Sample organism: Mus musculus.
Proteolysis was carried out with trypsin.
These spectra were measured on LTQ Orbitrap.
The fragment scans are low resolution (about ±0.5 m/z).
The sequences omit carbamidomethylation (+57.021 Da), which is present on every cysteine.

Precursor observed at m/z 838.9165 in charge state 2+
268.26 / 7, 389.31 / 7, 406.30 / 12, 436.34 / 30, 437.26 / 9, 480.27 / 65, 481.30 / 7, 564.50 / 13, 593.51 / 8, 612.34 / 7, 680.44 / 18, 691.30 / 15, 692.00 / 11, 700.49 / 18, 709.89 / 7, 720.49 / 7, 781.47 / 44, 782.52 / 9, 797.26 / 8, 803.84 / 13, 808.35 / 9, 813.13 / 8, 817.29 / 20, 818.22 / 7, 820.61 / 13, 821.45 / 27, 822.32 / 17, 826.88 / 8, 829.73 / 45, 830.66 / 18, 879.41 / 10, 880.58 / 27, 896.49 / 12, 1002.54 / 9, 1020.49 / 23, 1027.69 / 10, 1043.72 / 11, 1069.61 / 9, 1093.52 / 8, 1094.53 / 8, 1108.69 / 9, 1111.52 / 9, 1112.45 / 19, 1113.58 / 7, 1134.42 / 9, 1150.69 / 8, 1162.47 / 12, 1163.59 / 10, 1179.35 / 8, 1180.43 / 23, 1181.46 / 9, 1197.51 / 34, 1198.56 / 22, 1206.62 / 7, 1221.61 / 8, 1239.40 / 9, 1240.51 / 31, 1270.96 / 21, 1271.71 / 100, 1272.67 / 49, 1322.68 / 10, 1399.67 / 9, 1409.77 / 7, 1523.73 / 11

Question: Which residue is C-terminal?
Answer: Lysine (K).

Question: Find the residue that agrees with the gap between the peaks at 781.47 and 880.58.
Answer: A residue mass of 99.07, that of valine (V), matches the observed gap of 99.11.

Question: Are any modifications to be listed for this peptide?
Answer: Yes. Reportable: a heavy SILAC label on K14.

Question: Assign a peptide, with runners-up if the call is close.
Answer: YNQPFFVTSLPDDK[Label:13C(6)], confident, 99%

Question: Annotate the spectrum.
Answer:
268.26  y2
389.31  b3-NH3
406.30  b3
480.27  y4
481.30  y4 iso1
593.51  y5
680.44  y6
700.49  y12++
781.47  y7
782.52  y7 iso1
829.73  prec-H2O++
879.41  b7-NH3
880.58  y8
896.49  b7
1027.69  y9
1197.51  b10
1198.56  b10 iso1
1271.71  y11
1272.67  y11 iso1
1399.67  y12
1409.77  b12